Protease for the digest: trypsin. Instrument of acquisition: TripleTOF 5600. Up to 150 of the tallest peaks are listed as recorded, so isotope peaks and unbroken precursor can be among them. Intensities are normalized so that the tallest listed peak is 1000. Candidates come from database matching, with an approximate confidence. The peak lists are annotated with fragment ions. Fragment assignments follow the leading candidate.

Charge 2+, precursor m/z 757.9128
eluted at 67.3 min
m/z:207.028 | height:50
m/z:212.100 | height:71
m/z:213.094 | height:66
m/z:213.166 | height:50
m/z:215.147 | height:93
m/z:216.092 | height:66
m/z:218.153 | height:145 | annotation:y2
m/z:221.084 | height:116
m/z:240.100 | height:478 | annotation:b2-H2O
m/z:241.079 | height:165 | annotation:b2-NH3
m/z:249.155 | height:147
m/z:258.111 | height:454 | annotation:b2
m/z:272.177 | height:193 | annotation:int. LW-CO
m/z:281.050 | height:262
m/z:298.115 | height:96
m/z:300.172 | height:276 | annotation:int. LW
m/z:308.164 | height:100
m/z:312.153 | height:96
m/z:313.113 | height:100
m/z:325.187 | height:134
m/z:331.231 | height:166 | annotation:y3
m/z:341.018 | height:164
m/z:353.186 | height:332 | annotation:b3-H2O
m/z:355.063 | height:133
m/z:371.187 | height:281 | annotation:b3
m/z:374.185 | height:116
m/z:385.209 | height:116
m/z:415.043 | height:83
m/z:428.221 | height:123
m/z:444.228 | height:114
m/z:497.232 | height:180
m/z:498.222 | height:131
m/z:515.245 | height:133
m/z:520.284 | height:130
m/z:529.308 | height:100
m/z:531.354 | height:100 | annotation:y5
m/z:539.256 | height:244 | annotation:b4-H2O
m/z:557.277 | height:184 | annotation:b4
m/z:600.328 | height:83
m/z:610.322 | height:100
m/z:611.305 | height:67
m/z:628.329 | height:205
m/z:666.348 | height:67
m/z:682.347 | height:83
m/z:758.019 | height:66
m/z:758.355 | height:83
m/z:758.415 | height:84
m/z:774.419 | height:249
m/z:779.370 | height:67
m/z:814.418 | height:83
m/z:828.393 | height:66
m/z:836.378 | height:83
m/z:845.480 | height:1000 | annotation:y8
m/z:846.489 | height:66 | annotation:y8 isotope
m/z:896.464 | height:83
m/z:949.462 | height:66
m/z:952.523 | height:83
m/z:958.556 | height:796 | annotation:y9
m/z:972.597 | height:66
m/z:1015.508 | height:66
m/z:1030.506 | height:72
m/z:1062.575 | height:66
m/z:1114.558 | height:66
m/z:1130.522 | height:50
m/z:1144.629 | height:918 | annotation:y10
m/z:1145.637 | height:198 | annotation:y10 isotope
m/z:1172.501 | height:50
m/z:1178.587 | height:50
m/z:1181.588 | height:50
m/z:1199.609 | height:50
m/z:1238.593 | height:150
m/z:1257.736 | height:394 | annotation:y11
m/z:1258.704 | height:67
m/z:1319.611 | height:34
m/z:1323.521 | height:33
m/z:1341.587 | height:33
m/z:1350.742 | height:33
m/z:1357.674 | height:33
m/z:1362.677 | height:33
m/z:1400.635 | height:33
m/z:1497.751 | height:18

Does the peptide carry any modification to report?
No, none to report.

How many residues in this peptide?
13 residues long.

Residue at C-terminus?
Residue: lysine (K).

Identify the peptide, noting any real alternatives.
EQLWLANESLIAK
Estimated probability: 0.99